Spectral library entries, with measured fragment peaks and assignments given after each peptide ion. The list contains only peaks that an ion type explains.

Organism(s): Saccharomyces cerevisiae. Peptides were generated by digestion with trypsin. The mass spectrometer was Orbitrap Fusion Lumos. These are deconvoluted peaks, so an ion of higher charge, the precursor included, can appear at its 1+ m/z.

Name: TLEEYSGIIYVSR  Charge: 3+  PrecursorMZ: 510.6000
187.144 23 a2
197.128 12 b2-H2O
215.139 11 b2
262.152 11 y2
319.187 8 y5²⁺
361.220 38 y3
524.284 100 y4
637.368 70 y5
762.329 17 b7-H2O
780.340 9 b7
Assignment confidence: 0.99

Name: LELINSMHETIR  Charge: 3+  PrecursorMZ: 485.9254
199.181 25 int LI-CO
215.139 50 a2
227.176 17 int LI
228.134 8 int IN
243.134 33 b2
328.180 7 y5²⁺
356.216 7 b3
518.295 12 y4
655.354 26 y5
786.396 16 y6
873.426 30 y7
970.442 11 y8-NH3
987.469 100 y8
1100.553 39 y9
1213.638 28 y10
1324.672 10 y11-H2O
Assignment confidence: 0.99

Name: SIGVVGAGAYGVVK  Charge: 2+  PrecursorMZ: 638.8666
201.124 28 b2
246.182 8 y2
258.145 55 b3
329.219 24 a4
339.203 8 b4-H2O
357.214 16 b4
402.272 10 y4
565.336 8 y5
693.393 24 y7
764.431 18 y8
821.453 100 y9
920.521 100 y10
1019.589 6 y11
1076.611 47 y12
Assignment confidence: 0.99